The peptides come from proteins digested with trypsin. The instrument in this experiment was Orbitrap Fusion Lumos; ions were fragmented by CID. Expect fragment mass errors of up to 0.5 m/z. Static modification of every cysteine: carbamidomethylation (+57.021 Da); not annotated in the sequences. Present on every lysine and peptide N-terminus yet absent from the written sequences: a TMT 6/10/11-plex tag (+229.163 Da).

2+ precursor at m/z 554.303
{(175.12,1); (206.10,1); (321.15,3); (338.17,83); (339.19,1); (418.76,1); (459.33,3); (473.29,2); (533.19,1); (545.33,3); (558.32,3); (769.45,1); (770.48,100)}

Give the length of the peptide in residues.
8 residues long.

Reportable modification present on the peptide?
None to report.

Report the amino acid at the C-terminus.
Arginine, R.

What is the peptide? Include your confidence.
AGTVPDYR
Est. probability: 99%

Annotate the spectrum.
175.12  y1
338.17  y2
459.33  b3
558.32  b4
770.48  b6
321.15  y2-NH3
545.33  precursor-H2O²⁺

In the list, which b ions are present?
b3, b4 and b6.

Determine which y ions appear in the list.
y1 and y2.

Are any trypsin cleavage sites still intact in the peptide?
Count: 0.